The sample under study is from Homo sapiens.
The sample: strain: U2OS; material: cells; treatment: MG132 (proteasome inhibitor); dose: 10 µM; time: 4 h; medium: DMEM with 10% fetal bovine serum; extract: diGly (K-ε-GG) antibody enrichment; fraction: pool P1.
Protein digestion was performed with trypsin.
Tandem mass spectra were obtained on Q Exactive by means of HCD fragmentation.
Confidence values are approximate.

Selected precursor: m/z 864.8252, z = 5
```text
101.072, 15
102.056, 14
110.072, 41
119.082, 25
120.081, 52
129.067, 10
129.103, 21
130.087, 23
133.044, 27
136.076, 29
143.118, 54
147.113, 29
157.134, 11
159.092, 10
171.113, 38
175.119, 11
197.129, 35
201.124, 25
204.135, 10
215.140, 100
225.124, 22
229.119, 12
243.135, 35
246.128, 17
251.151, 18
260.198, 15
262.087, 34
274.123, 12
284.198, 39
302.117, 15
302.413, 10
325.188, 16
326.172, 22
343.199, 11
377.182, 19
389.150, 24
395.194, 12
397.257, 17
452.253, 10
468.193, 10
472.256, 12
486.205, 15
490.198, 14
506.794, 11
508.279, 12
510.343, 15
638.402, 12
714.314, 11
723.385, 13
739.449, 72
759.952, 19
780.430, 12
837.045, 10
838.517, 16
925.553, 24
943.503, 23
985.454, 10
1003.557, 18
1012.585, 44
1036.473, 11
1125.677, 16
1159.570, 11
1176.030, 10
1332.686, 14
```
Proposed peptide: ELTC[+57.0215]LDLSC[+57.0215]C[+57.0215]K[+114.0429]LGDEHELLEHLTNEALSSVTQLHLK
ID confidence: strong, 90%
Modified residues: carbamidomethylation on C4, carbamidomethylation on C9, carbamidomethylation on C10 and a diglycine remnant of ubiquitin on K11; Formula: C182H299N51O64S3; Precursor mass error: +0.6 ppm; Backbone bonds with an ion: 11 of 35; Organism: Homo sapiens; Measured neutral mass: 4319.090 Da; Residues whose order the peaks leave open: E1-L2, T3-A26
Peak annotations: 101.072 (immonium Q) | 102.056 (a1) | 110.072 (immonium H) | 129.103 (y1-H2O) | 130.087 (y1-NH3) | 133.044 (immonium C(cam)) | 143.118 (int(LG-CO)) | 147.113 (y1) | 171.113 (int(LG)) | 201.124 (int(LS)) | 215.140 (a2) | 225.124 (b2-H2O) | 229.119 (int(LD)) | 243.135 (b2) | 246.128 (int(C[+57.0215]L-CO)) | 251.151 (int(HL)) | 260.198 (y2) | 262.087 (int(TC[+57.0215])) | 274.123 (int(C[+57.0215]L)) | 325.188 (int(TQL-H2O)) | 326.172 (b3-H2O) | 343.199 (int(TQL)) | 389.150 (int(C[+57.0215]LD)) | 397.257 (y3) | 486.205 (b4-H2O) | 490.198 (int(TC[+57.0215]LD)) | 506.794 (y9(2+)) | 510.343 (y4) | 638.402 (y5) | 714.314 (b6-H2O) | 739.449 (y6) | 838.517 (y7) | 925.553 (y8) | 1012.585 (y9) | 1125.677 (y10)